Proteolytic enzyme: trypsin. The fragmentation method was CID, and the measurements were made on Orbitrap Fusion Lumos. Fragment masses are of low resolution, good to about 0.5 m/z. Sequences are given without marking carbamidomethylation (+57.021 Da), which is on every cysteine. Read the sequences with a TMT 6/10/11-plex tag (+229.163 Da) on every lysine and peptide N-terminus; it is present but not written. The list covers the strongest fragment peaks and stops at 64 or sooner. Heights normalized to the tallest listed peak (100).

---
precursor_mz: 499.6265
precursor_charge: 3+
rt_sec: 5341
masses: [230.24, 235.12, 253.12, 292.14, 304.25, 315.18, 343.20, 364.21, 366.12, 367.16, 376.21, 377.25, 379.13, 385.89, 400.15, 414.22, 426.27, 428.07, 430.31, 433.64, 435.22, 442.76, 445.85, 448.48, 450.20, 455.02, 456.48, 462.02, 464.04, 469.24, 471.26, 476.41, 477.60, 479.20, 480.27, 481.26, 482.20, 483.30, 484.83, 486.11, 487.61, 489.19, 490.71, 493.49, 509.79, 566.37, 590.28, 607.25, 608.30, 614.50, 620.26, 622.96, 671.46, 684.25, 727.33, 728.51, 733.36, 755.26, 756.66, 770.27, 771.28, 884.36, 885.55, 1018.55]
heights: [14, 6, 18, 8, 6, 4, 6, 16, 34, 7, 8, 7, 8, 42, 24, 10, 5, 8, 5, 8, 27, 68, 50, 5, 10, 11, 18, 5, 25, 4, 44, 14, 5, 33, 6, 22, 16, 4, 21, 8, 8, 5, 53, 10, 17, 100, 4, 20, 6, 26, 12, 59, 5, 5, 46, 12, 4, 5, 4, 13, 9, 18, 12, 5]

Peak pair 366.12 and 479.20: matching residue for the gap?
The step is 113.08; leucine or isoleucine (L/I) has residue mass 113.08 and matches it.

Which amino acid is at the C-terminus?
Histidine, i.e. H.

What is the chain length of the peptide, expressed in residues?
Number of residues: 11.

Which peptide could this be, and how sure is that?
AEALLYQILPH
Match confidence: 99%

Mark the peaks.
ion	m/z
y2	253.12
y3	366.12
y4	479.20
y5	607.25
y5²⁺	304.25
y6	770.27
y6²⁺	385.89
b2	430.31
b5	727.33
b5²⁺	364.21
b6²⁺	445.85
b7	1018.55
b7²⁺	509.79
b8²⁺	566.37
b9²⁺	622.96
b10²⁺	671.46
y2-H2O	235.12
precursor-H2O³⁺	493.49
y3+i	367.16
y4+i	480.27
y5+i	608.30
b5+i	728.51

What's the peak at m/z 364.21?
The ion observed at m/z 364.21 is b5²⁺. It represents the first 5 residues (AEALL), charge 2+.

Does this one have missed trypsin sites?
Zero missed sites.